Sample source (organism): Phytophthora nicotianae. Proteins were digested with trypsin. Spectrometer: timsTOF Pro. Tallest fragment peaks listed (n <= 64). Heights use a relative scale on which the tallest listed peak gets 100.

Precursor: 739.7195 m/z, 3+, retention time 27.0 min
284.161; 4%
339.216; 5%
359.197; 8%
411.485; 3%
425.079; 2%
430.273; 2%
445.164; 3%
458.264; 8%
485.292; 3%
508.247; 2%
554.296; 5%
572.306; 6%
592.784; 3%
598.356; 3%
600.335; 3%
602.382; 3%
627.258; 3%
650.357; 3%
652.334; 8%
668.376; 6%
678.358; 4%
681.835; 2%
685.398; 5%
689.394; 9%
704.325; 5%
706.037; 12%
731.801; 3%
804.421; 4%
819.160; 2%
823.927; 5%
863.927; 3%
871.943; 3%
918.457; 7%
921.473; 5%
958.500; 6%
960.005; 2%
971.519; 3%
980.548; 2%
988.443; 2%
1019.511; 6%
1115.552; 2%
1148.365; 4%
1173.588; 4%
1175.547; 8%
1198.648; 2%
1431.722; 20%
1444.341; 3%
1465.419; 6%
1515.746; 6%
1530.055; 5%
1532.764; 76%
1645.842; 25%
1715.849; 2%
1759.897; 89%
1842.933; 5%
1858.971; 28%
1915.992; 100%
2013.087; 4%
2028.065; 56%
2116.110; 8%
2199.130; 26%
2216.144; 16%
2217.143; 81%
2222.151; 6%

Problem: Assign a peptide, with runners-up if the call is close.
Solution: TSLGVNITQGLNTNDSADLKR (99%)

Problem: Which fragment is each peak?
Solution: 284.161 b3-H2O+, 359.197 b4+, 458.264 b5+, 554.296 b6-H2O+, 572.306 b6+, 652.334 y12++, 685.398 b7+, 689.394 y6+, 706.037 y20+++, 804.421 y7+, 871.943 y16-NH3++, 918.457 y8+, 921.473 y17-NH3++, 958.500 y18++, 971.519 b10+, 1019.511 y9+, 1115.552 y10-H2O+, 1198.648 b12+, 1431.722 y13+, 1515.746 y14-NH3+, 1532.764 y14+, 1645.842 y15+, 1759.897 y16+, 1858.971 y17+, 1915.992 y18+, 2116.110 y20+, 2217.143 precursor+